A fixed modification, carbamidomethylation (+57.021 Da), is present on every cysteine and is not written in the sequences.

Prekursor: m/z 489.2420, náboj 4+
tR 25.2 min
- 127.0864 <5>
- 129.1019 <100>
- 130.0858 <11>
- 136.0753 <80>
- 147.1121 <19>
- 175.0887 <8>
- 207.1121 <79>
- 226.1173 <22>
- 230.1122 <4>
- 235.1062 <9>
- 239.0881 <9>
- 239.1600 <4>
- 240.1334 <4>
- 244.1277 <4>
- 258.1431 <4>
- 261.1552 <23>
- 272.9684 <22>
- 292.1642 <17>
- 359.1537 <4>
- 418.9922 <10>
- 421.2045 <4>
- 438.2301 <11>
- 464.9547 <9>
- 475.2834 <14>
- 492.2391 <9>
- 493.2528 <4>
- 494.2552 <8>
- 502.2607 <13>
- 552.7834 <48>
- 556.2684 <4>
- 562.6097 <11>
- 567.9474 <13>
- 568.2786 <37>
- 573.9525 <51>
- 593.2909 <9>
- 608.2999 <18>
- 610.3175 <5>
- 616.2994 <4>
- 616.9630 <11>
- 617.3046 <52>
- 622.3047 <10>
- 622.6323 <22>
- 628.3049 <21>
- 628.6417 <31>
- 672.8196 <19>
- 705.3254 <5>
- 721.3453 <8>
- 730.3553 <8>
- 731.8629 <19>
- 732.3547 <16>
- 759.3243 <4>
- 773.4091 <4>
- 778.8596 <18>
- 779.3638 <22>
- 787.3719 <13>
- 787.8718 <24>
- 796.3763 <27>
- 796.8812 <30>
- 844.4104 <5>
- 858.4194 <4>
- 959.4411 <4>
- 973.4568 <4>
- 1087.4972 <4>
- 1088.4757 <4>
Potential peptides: {"AYKETQETQERDTLNK": 0.99}
Modified residues: none | Chemical formula: C81H132N24O32 | Monoisotopic mass: 1952.9439 Da | Precursor error: -2.6 ppm | Matched intensity: 72% | Bonds covered: 12 of 15 | Source protein: Translation initiation factor IF-3, mitochondrial (MTIF3, Q9H2K0) | Species: Homo sapiens | Precursor neutral mass: 1952.939 Da
Peaks accounted for:
129.1019 → y1-H2O+
130.0858 → y1-NH3+
136.0753 → imm. Y
147.1121 → y1+
207.1121 → a2+
230.1122 → int. TQ
235.1062 → b2+
240.1334 → int. KE-H2O
244.1277 → y2-NH3+
258.1431 → int. KE
261.1552 → y2+
292.1642 → int. YK
359.1537 → int. ETQ
421.2045 → int. YKE
438.2301 → y7++
475.2834 → y4+
492.2391 → b4+
493.2528 → y8-H2O++
502.2607 → y8++
552.7834 → y9++
573.9525 → y14+++
593.2909 → b5+
608.2999 → y10-H2O++
617.3046 → y10++
628.3049 → y15+++
628.6417 → y15+++ 13C
672.8196 → y11-NH3++
721.3453 → b6+
731.8629 → y12++
787.3719 → y13-H2O++
787.8718 → y13-NH3++
796.3763 → y13++
796.8812 → y13++ 13C
858.4194 → y7-NH3+

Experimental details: The specimen is from Homo sapiens. Protease used: trypsin. Fragmentation was carried out by HCD.